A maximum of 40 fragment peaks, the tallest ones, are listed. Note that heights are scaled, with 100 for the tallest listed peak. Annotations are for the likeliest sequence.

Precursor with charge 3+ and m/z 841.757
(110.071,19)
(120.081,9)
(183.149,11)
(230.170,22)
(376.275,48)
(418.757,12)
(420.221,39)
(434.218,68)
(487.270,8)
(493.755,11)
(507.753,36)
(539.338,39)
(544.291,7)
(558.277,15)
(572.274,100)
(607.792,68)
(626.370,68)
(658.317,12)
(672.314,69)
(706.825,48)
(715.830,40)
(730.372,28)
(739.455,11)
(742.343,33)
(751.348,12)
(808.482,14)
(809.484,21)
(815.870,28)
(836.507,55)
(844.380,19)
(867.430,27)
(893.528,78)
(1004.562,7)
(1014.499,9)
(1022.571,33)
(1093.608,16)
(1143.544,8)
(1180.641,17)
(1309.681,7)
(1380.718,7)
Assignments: 376.28 y1 +K[+229.1629]; 539.34 y2 +Y; 626.37 y3 +S; 739.46 y4 +L; 836.51 y5 +P; 418.76 y5++; 893.53 y6 +G; 1022.57 y7 +E; 1093.61 y8 +A; 1180.64 y9 +S; 1309.68 y10 +E; 1380.72 y11 +A; 487.27 b2 +[+229.1629]-QE; 544.29 b3 +G; 730.37 b4 +W; 867.43 b5 +H; 434.22 b5++; 1014.50 b6 +F; 507.75 b6++; 1143.54 b7 +E; 572.27 b7++; 607.79 b8++ +A; 672.31 b9++ +E; 715.83 b10++ +S; 751.35 b11++ +A; 815.87 b12++ +E; 844.38 b13++ +G; 1004.56 y7-H2O; 706.83 b10-H2O++; 742.34 b11-H2O++; 110.07 imm(H); 120.08 imm(F); 230.17 intact tag
Likeliest peptide: [+229.1629]-QEGWHFEAESAEGPLSYK[+229.1629]
Probability correct: 0.98
Monoisotopic mass: 2522.2483 Da | Intensity explained: 90% | Bonds covered: 16 of 17 | Order not shown by the fragments: Q1-E2

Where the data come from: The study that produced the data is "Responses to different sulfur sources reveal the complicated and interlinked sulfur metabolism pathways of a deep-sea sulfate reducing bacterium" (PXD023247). Sample species: Oceanidesulfovibrio marinus. The sample: run type: fraction series; strain: CS1; material: cells. The sample was digested using trypsin. Note that the data were acquired on Q Exactive Plus with HCD fragmentation.